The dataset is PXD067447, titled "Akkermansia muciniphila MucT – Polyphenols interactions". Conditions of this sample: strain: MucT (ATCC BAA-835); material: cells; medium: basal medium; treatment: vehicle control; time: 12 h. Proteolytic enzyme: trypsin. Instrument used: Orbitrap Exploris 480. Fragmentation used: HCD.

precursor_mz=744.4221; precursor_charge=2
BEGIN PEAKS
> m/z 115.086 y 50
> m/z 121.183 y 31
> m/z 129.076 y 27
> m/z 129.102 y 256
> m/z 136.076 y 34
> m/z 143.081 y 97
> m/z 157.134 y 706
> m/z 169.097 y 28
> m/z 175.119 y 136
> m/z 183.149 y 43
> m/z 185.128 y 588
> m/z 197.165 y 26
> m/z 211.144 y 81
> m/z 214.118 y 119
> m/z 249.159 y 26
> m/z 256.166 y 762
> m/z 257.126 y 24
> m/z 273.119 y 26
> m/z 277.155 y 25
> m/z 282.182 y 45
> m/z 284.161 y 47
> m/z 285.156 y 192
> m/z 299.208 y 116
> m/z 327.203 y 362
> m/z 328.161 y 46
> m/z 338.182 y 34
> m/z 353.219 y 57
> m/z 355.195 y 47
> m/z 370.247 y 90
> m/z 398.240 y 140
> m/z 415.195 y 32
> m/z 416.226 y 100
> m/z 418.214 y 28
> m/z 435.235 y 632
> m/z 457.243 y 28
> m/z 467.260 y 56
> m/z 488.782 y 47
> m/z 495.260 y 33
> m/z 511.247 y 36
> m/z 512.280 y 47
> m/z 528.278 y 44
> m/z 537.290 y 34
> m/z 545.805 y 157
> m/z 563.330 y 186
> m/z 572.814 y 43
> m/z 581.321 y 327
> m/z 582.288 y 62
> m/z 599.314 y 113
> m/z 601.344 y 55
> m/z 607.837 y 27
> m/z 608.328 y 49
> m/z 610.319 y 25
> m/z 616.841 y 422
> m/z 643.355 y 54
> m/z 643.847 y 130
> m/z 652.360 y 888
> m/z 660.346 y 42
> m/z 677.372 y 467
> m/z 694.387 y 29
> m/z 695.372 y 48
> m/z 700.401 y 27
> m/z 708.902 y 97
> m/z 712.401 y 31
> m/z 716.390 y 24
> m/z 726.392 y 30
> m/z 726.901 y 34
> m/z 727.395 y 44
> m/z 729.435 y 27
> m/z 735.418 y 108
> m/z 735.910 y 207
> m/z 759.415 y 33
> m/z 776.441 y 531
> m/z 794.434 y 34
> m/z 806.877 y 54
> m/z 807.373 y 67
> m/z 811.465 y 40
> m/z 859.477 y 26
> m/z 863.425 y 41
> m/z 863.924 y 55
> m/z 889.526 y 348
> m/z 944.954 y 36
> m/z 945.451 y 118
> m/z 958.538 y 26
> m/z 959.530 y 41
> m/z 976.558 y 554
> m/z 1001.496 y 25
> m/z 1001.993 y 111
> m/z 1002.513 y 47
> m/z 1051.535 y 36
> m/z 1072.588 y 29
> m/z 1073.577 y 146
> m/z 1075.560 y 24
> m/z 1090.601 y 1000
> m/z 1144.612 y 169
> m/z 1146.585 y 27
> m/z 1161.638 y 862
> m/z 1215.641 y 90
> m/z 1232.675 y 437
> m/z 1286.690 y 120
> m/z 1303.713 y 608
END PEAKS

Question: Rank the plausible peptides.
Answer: AIAAANSLVNKPYR (confidence 0.99)

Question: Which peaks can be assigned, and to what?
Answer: y1 +R 175.119 | y2 +Y 338.182 | y3 +P 435.235 | y4 +K 563.330 | y5 +N 677.372 | y6 +V 776.441 | y7 +L 889.526 | y8 +S 976.558 | y8(2+) 488.782 | y9 +N 1090.601 | y9(2+) 545.805 | y10 +A 1161.638 | y10(2+) 581.321 | y11 +A 1232.675 | y11(2+) 616.841 | y12 +A 1303.713 | y12(2+) 652.360 | y13(2+) +I 708.902 | b2 +AI 185.128 | b3 +A 256.166 | b4 +A 327.203 | b5 +A 398.240 | b6 +N 512.280 | b7 +S 599.314 | b8 +L 712.401 | b9 +V 811.465 | y5-NH3 660.346 | y6-NH3 759.415 | y8-NH3 959.530 | y9-H2O 1072.588 | y9-NH3 1073.577 | y9-NH3(2+) 537.290 | y10-NH3 1144.612 | y10-NH3(2+) 572.814 | y11-NH3 1215.641 | y11-H2O(2+) 607.837 | y11-NH3(2+) 608.328 | y12-NH3 1286.690 | y12-H2O(2+) 643.355 | y12-NH3(2+) 643.847 | b6-NH3 495.260 | b7-NH3 582.288 | b8-H2O 694.387 | b8-NH3 695.372 | b9-NH3 794.434 | a2 157.134 | a4 299.208 | a5 370.247 | precursor-H2O(2+) 735.418 | precursor-NH3(2+) 735.910 | int AA-CO 115.086 | int AA 143.081 | int VN 214.118 | int AAN 257.126 | int ANS 273.119 | int AAAN 328.161 | immonium Y 136.076

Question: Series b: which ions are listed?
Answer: b2, b3, b4, b5, b6, b7, b8 and b9.

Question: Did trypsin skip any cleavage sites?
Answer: None.

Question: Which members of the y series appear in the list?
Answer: y1, y2, y3, y4, y5, y6, y7, y8, y9, y10, y11, y12 and y13.